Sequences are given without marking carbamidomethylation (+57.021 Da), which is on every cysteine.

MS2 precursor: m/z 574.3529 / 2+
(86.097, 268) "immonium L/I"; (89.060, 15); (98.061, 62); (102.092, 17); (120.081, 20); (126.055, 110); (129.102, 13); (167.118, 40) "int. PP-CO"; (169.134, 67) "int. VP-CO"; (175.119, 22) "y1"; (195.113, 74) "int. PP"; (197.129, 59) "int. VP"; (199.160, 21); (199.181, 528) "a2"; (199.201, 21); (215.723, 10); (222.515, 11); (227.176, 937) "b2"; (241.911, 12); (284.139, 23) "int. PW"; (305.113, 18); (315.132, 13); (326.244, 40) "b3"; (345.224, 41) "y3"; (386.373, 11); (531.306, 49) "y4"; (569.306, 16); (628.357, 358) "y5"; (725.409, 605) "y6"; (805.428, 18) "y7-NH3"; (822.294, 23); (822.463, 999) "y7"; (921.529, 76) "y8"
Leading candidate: ILVPPPWIGR - firm, 99%
Modifications: none | Formula: C57H90N14O11 | Precursor error: -0.1 ppm | Matched intensity: 91% | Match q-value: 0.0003

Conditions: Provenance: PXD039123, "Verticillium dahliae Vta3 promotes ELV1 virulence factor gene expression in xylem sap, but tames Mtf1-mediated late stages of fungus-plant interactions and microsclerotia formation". The sample under study is from Verticillium dahliae JR2. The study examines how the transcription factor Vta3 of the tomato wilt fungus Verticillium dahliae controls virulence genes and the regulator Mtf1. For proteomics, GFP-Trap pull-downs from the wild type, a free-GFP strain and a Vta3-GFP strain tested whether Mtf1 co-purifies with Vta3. Mycelium grown 5 days in potato dextrose medium; protein extraction, GFP-Trap agarose pull-down, chloroform-methanol extraction, trypsin digest with RapiGest, StageTip cleanup; nanoLC-MS/MS on Q Exactive HF (HCD), MaxQuant/Perseus label-free analysis. Sample details: strain: JR2; material: mycelium; medium: potato dextrose medium; time: 5 days growth; extract: GFP-Trap pull-down eluate. The sample was digested using trypsin. Acquisition instrument: Q Exactive HF. These are deconvoluted peaks, so an ion of higher charge, the precursor included, can appear at its 1+ m/z.